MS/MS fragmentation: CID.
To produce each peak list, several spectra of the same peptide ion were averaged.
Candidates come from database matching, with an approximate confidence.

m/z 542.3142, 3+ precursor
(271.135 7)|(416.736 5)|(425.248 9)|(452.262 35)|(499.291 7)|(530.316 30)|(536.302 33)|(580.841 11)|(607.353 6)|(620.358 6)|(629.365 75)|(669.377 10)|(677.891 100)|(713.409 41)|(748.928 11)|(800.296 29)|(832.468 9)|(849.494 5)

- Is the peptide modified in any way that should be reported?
  Nope.

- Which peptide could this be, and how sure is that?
  QAAPPTPLPPRPVAGR, 99%

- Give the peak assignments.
  499.291 is y5, 849.494 is y8, 425.248 is y8^2+, 530.316 is y10^2+, 580.841 is y11^2+, 629.365 is y12^2+, 677.891 is y13^2+, 452.262 is y13^3+, 713.409 is y14^2+, 748.928 is y15^2+, 271.135 is b3, 832.468 is y8-17, 416.736 is y8-17^2+, 620.358 is y12-18^2+, 669.377 is y13-17^2+, 536.302 is precursor-18^3+